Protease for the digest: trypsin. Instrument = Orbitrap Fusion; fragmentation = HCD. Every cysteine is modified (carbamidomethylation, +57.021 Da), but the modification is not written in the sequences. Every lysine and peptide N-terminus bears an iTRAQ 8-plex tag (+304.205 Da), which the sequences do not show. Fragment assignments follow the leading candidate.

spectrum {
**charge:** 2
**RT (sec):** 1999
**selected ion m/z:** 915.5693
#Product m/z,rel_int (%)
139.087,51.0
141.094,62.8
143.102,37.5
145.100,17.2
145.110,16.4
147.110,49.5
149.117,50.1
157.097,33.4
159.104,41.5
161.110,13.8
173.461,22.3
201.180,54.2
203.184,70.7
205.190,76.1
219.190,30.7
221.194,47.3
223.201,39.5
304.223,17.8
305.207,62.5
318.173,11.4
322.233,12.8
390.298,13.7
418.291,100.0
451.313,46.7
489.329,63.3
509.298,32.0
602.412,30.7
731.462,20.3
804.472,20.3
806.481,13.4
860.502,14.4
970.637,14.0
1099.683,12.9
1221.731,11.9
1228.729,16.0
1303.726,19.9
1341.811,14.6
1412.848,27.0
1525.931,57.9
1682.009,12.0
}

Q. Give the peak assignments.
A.
| m/z | ion |
|---|---|
| 451.31 | y1 |
| 970.64 | y3 |
| 1099.68 | y4 |
| 1228.73 | y5 |
| 1341.81 | y6 |
| 1412.85 | y7 |
| 418.29 | b1 |
| 489.33 | b2 |
| 602.41 | b3 |
| 731.46 | b4 |
| 860.50 | b5 |
| 390.30 | a1 |
| 305.21 | cleaved tag |

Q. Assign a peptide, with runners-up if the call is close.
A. {"LALEESKK": "confident"}

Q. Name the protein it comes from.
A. Nebulin isoform 3 (A0A481BBQ7), residues 2974 to 2981; it is shared, with other genes numbering 42.